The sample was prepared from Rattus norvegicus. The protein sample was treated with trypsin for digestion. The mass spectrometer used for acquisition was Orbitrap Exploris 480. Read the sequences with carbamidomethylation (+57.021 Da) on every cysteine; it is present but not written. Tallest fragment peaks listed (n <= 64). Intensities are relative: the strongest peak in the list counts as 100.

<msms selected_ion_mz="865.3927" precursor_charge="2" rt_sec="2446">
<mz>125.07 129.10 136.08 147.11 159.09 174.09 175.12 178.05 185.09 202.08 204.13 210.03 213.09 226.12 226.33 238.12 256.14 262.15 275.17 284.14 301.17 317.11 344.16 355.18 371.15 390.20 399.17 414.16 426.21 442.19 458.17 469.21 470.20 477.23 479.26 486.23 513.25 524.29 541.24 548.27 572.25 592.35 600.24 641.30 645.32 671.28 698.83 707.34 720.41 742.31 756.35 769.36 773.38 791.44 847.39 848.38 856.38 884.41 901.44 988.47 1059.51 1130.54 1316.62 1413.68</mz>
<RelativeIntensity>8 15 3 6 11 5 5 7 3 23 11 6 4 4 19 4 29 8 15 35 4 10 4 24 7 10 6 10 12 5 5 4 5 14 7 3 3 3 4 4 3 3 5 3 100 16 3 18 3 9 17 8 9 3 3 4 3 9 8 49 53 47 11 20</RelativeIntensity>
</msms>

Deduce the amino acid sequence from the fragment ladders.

Precursor: m/z 865.3927; charge: 2+; neutral mass: 1728.771 Da.

y ladder as read from the C-terminus, with water plus a proton (19.018) as the base:
y1 147.11: +128.09 = K
y2 204.13: +57.02 = G
y3 275.17: +71.04 = A
y4 390.20: +115.03 = D
y5 477.23: +87.03 = S
y6 548.27: +71.04 = A
y7 645.32: +97.05 = P
y8 773.38: +128.06 = Q
y9 901.44: +128.06 = Q
y10 988.47: +87.03 = S
y11 1059.51: +71.04 = A
y12 1130.54: +71.03 = A
y13 1316.62: +186.08 = W
y14 1413.68: +97.06 = P
From the last y ion up to MH+: 316.10 = a gap of unknown composition

Reading from the N-terminal end, the b series starts at a proton (1.007):
b2 202.08: +201.07 = tentatively N + S, order unknown
b3 317.11: +115.03 = D
b4 414.16: +97.05 = P
b5 600.24: +186.08 = W
b6 671.28: +71.04 = A
b7 742.31: +71.03 = A

So far the sequence reads [201.07 Da]DPWAASQQPASDAGK, with masses in place of the unread parts.

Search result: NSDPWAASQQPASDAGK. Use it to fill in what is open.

201.07: NS, 201.075 by calculation
Whole peptide: calculated 1728.770 Da, measured 1728.771.

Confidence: confident, 99%
Marked peaks:
y7 645.32
y11 1059.51
y10 988.47
y12 1130.54
int. PW 284.14
int. PW-CO 256.14
int. PWA 355.18
b2 202.08
y14 1413.68
y14++ 707.34
y8-NH3 756.35
b6 671.28
y1-H2O 129.10
y3 275.17
y5 477.23
int. PWAA 426.21
y2 204.13
W immonium 159.09
y13 1316.62
b4 414.16
y4 390.20
b3 317.11
y8 773.38
b7 742.31
y9-NH3 884.41
y9 901.44
int. PASD 371.15
int. DPW 399.17
y1 147.11
b5 600.24
int. DPWA 470.20
int. PASDA 442.19
a2 174.09
int. DP 213.09
y6 548.27
int. SQQ 344.16
int. QP 226.12
int. PWAASQ 641.30
int. DP-CO 185.09
int. PWAAS 513.25
a5 572.25
y10-NH3++ 486.23
y14-NH3++ 698.83
precursor-H2O++ 856.38